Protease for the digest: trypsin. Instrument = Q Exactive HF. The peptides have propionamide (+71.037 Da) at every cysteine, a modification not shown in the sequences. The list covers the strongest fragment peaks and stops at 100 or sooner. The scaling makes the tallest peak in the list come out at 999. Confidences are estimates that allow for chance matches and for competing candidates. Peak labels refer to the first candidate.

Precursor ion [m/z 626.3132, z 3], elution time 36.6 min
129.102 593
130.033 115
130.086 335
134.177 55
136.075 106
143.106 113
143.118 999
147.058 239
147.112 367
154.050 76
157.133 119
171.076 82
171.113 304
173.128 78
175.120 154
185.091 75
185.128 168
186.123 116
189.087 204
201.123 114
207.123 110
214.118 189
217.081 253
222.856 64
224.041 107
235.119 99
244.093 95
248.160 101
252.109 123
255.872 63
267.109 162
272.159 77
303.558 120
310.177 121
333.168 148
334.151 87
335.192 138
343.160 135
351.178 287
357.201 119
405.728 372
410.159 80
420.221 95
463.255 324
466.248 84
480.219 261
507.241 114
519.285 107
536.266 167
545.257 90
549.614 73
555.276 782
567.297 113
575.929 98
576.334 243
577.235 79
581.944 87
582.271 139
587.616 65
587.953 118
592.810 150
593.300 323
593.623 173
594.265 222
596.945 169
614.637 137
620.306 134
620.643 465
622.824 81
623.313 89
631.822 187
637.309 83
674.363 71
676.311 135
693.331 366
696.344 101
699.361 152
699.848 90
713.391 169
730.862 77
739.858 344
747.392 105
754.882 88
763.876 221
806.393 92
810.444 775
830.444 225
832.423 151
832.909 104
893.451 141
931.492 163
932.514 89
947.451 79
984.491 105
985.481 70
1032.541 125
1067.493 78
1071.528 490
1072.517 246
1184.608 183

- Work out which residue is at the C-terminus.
  Residue: lysine (K).

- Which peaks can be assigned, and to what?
  y1 (147.112); y2 (248.160); y3 (335.192); y5 (463.255); y6 (576.334); y7 (713.391); y7^2 (357.201); y8 (810.444); y8^2 (405.728); y9 (984.491); y10 (1071.528); y10^2 (536.266); y11 (1184.608); y11^2 (592.810); y13^2 (699.361); y14^2 (763.876); y15^2 (832.423); y15^3 (555.276); b2 (214.118); b3 (351.178); b4 (480.219); b5 (594.265); b6 (693.331); b8 (893.451); b9 (1067.493); y1-H2O (129.102); y1-NH3 (130.086); y14-H2O^2 (754.882); b3-H2O (333.168); b3-NH3 (334.151); b5-NH3 (577.235); b6-NH3 (676.311); b15-H2O^2 (806.393); a2 (186.123); precursor-H2O^3 (620.306); precursor-NH3^3 (620.643); LG-CO internal (143.118); ST-H2O internal (171.076); LG internal (171.113); IS-CO internal (173.128); ST internal (189.087); IS internal (201.123); PH-CO internal (207.123); PH internal (235.119); EN internal (244.093); NH internal (252.109); HE internal (267.109); ENV internal (343.160)

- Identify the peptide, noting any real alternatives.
  VNHENVISCPHLGASTK
Confidence in the match: near certain, 99%